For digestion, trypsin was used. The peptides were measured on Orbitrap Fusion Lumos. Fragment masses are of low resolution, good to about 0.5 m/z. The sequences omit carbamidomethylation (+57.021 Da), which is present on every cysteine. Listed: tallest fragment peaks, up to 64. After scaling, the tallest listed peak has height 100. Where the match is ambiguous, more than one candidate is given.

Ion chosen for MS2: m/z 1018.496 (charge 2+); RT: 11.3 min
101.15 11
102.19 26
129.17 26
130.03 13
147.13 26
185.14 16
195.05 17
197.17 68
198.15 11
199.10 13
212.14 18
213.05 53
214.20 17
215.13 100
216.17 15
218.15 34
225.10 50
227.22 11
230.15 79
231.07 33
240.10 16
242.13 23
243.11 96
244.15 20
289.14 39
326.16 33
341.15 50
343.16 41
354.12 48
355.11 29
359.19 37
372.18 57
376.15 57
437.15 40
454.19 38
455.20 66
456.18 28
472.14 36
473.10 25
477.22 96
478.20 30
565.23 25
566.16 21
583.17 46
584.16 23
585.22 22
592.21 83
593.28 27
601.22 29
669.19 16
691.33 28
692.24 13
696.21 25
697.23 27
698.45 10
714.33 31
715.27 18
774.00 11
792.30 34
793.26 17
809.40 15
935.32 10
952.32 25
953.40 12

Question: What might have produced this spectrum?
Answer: ELETQLLEQCTVDTSAAK
Estimated probability: 0.99
Close rivals: none found

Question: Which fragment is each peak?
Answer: {"a2": 215.13, "b2": 243.11, "y5": 477.22, "y6": 592.21, "b4-H2O": 455.20, "y4": 376.15, "b3": 372.18, "b2-H2O": 225.10, "b3-H2O": 354.12, "b5-H2O": 583.17, "y3": 289.14, "y2": 218.15, "y8": 792.30, "b6": 714.33, "y5 iso1": 478.20, "b5": 601.22, "b4-H2O iso1": 456.18, "y7": 691.33, "y6 iso1": 593.28, "b6-NH3": 697.23, "y1": 147.13, "y9": 952.32, "b6 iso1": 715.27, "y8 iso1": 793.26, "b7-H2O": 809.40, "y7 iso1": 692.24, "y9 iso1": 953.40}

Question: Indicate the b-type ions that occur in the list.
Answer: b2, b3, b5 and b6.